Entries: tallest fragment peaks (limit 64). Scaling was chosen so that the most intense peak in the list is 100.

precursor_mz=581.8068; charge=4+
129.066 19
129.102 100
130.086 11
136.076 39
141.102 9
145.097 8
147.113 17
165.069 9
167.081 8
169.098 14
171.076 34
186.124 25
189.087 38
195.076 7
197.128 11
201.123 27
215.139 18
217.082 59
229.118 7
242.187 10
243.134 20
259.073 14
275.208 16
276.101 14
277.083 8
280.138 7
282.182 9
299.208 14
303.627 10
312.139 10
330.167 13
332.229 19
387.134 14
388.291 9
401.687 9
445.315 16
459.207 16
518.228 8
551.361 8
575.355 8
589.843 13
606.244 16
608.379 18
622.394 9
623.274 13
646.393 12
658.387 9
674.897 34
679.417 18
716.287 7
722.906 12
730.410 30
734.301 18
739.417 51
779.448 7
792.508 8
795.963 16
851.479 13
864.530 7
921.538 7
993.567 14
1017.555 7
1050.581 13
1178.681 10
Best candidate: TDLEM(ox)QIEGLKEELAYLK(cam)K, more likely than not
Peak annotations:
129.066 19 unassigned
129.102 100 y1-H2O
130.086 11 y1-NH3
136.076 39 immonium Y
141.102 9 unassigned
145.097 8 unassigned
147.113 17 y1
165.069 9 unassigned
167.081 8 unassigned
169.098 14 unassigned
171.076 34 unassigned
186.124 25 unassigned
189.087 38 a2
195.076 7 unassigned
197.128 11 unassigned
201.123 27 int. DL-CO
215.139 18 int. LE-CO
217.082 59 b2
229.118 7 int. DL
242.187 10 int. LK
243.134 20 int. LE
259.073 14 int. EM(ox)-H2O
275.208 16 unassigned
276.101 14 int. M(ox)Q
277.083 8 int. EM(ox)
280.138 7 unassigned
282.182 9 unassigned
299.208 14 int. LK(cam)
303.627 10 unassigned
312.139 10 unassigned
330.167 13 b3
332.229 19 y2
387.134 14 unassigned
388.291 9 unassigned
401.687 9 unassigned
445.315 16 y3
459.207 16 b4
518.228 8 int. LEM(ox)Q
551.361 8 unassigned
575.355 8 unassigned
589.843 13 y9++
606.244 16 b5
608.379 18 y4
622.394 9 unassigned
623.274 13 unassigned
646.393 12 y10++
658.387 9 unassigned
674.897 34 y11++
679.417 18 y5
716.287 7 b6-H2O
722.906 12 unassigned
730.410 30 y12-H2O++
734.301 18 b6
739.417 51 y12++
779.448 7 unassigned
792.508 8 y6
795.963 16 y13++
851.479 13 y14-NH3++
864.530 7 unassigned
921.538 7 y7
993.567 14 unassigned
1017.555 7 unassigned
1050.581 13 y8
1178.681 10 y9

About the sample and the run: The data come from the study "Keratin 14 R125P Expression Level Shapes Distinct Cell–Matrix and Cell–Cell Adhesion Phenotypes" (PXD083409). The specimen is from Homo sapiens. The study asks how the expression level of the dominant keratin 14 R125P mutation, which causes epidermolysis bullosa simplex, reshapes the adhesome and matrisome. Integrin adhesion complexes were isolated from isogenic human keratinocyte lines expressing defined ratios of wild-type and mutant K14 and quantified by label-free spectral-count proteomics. Proteins were digested with trypsin. Source instrument: Q Exactive HF.